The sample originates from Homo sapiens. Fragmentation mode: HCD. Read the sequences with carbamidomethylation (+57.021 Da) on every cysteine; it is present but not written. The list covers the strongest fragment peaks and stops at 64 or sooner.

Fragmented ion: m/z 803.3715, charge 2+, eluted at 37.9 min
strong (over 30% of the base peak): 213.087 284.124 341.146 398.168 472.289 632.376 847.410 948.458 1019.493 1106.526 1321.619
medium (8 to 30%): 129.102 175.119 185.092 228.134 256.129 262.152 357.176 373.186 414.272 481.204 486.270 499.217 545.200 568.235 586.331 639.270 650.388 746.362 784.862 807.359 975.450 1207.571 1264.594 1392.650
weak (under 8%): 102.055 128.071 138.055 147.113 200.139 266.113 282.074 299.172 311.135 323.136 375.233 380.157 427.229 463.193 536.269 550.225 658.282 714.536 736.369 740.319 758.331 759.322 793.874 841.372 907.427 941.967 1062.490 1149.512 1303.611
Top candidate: [Acetyl]-NGAGGTSATTCNPLSR - 99%
PTMs: acetylation on the N-terminus | Formula: C62H104N22O26S | Monoisotopic mass: 1604.7213 Da | Mass error: +4.5 ppm | Share of listed intensity explained: 36% | Organism: Homo sapiens | Precursor neutral mass: 1604.728 Da
Assigned peaks: y1+ = 175.119, y2+ = 262.152, y3+ = 375.233, y4+ = 472.289, y5+ = 586.331, y6+ = 746.362, y7+ = 847.410, y8+ = 948.458, y9+ = 1019.493, y10+ = 1106.526, y11+ = 1207.571, y12+ = 1264.594, y13+ = 1321.619, y14+ = 1392.650, b8+ = 658.282, b9+ = 759.322, y13-H2O+ = 1303.611